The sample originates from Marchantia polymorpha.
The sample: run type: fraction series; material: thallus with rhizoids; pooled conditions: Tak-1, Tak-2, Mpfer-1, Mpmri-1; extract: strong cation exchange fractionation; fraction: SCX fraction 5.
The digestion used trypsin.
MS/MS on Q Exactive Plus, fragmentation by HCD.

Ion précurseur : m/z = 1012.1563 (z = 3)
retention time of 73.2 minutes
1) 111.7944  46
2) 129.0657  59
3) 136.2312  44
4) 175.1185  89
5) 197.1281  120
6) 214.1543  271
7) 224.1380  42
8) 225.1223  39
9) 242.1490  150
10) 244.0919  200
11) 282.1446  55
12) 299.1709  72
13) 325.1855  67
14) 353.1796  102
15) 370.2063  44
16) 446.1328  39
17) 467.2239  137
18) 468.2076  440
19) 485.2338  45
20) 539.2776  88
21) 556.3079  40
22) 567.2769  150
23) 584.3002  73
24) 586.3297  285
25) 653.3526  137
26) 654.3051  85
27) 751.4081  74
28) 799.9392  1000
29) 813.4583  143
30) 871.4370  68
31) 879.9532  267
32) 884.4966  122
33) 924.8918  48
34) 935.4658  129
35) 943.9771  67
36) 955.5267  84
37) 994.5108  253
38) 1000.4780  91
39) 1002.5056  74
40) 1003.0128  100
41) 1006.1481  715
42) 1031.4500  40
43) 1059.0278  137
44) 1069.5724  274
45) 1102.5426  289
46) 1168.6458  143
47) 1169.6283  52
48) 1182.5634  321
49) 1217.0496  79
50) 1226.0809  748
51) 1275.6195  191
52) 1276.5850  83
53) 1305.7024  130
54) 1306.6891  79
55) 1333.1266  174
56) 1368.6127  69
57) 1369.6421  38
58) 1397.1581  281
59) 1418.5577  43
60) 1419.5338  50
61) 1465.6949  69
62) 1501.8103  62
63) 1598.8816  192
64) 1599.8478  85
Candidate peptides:
1. QLGADVSC[Carbamidomethyl]SETQC[Carbamidomethyl]PPVHVNAAGGLPGGTVR (firm)
Modifications: carbamidomethylation on C8 and carbamidomethylation on C13
Theoretical neutral mass: 3033.4397 Da
Error: +2.4 ppm
Share of listed intensity explained: 90%
Bond coverage: 21 of 29
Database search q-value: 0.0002
Protein match: 3-phosphoshikimate 1-carboxyvinyltransferase (AXG93_93s1370, A0A176WSA0)
Species: Marchantia polymorpha
Order taken from the database: Q1-L2, P15-V16, G22-L24, P25-V29
Peak labels:
129.07,internal GA
175.12,y1
197.13,internal PV
214.15,a2
224.14,b2-H2O
225.12,b2-NH3
242.15,b2
244.09,internal GAD
282.14,b3-NH3
299.17,b3
325.19,internal GGLP
353.18,b4-NH3
370.21,b4
467.22,b5-H2O
468.21,b5-NH3
485.23,b5
556.31,a6
567.28,b6-NH3
584.30,b6
586.33,y6
653.35,y14^2+
654.31,b7-NH3
751.41,y16^2+
799.94,y17^2+
813.46,y9
871.44,y18-NH3^2+
879.95,y18^2+
884.50,y10
924.89,b17-H2O^2+
935.47,y19-NH3^2+
943.98,y19^2+
955.53,y11
994.51,y20^2+
1006.15,prec-H2O^3+
1031.45,b19-H2O^2+
1059.03,y21^2+
1069.57,y12
1102.54,y22^2+
1168.65,y13
1182.56,y23^2+
1217.05,y24-H2O^2+
1226.08,y24^2+
1275.62,y25^2+
1305.70,y14
1333.13,y26^2+
1397.16,y28^2+
1418.56,b13-H2O
1419.53,b13-NH3
1501.81,y16
1598.88,y17